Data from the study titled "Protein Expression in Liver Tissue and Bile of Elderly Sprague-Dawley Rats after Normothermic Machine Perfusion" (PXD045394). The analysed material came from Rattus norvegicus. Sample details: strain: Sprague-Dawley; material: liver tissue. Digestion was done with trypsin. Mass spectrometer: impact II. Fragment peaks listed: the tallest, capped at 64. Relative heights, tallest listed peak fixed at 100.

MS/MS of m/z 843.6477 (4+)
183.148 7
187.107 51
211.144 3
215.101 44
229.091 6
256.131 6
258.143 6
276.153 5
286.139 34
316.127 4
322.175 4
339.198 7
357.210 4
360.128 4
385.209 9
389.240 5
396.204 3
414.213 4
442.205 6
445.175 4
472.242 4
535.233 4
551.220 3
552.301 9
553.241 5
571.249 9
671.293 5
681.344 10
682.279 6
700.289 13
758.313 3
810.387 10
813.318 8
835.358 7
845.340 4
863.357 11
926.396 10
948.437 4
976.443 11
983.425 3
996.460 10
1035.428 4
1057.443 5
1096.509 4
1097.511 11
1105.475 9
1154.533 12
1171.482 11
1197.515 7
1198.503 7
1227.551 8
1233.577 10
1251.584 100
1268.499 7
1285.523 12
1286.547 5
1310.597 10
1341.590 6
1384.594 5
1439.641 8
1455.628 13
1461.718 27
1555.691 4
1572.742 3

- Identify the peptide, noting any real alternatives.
  DVAVSYYHFDLMNNIQPLPGTWEEYLEK - 0.99

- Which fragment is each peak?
  y2 276.153; y3 389.240; y4 552.301; y5 681.344; y6 810.387; y7 996.460; y8 1097.511; y9 1154.533; y10 1251.584; y12 1461.718; b2 215.101; b3 286.139; b4 385.209; b5 472.242; b10 1197.515; b11 1310.597; b13 1555.691; b14++ 835.358; y10-H2O 1233.577; y13-NH3 1572.742; a2 187.107; a3 258.143; a4 357.210; internal-PL-CO 183.148; internal-PL 211.144; internal-NN 229.091; internal-PGT 256.131; internal-WE 316.127; internal-PGTW 442.205; internal-SYYH 551.220; internal-PGTWE 571.249; internal-PGTWEE 700.289

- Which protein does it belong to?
  Sulfotransferase 1B1 (Sult1b1, P52847), residues 135 to 162.